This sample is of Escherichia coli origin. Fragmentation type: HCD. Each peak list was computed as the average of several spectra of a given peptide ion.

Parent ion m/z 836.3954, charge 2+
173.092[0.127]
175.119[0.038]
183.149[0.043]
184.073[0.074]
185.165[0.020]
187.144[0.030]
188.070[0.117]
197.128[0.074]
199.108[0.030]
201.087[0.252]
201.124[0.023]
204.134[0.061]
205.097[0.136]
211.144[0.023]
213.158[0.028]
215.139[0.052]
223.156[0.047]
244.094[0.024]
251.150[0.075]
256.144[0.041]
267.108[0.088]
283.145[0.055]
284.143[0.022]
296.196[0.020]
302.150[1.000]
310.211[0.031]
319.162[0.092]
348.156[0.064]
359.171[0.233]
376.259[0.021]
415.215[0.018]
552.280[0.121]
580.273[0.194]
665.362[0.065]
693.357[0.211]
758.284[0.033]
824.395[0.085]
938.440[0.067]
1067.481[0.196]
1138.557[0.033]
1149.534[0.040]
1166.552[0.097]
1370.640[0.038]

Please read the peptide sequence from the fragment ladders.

Converting the precursor at m/z 836.3954 (2+) to neutral mass gives 1670.776 Da.

The y-ion series, read from the C-terminus, with a start of 19.018 (water plus a proton):
y1 205.097: +186.079 = W
y2 302.150: +97.053 = P
y3 359.171: +57.021 = G
MH+ exceeds the last y ion by 1312.61, corresponding to a stretch that the mass alone does not identify

The b ladder begins at 1.007 (a proton) and is read from the N-terminus:
b2 201.087: +200.080 = maybe A + E, or C + P; order not shown
b? 580.273: +379.186 = a stretch that the mass alone does not identify
b? 693.357: +113.084 = L/I
b? 824.395: +131.038 = M
b? 938.440: +114.045 = N
b? 1067.481: +129.041 = E
b? 1166.552: +99.071 = V
b? 1370.640: +204.088 = maybe F + G; order not shown
Mass difference, last b ion to MH+ minus H2O: 283.13 = maybe P + W; order not shown

Joining the ladders at b 1166.552 and y 359.171: 147.07 = F

These singly charged ions give only part of the sequence: (200.080 Da)(379.186 Da)LMNEVFGPW. L = Leu or Ile.

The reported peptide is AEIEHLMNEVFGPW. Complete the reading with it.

200.080: AE, 200.080 by calculation
379.186: IEH, 379.186 by calculation
Whole peptide: calculated 1670.776 Da, measured 1670.776.

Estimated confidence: 99%
Labelled peaks: a2 173.092; b2 201.087; y1 205.097; int. HL-CO 223.156; int. NE 244.094; int. HL 251.150; int. EH 267.108; y2-H2O 284.143; y2 302.150; y3 359.171; a5 552.280; b5 580.273; a6 665.362; b6 693.357; b7 824.395; b8 938.440; b9 1067.481; a10 1138.557; b10 1166.552; b12 1370.640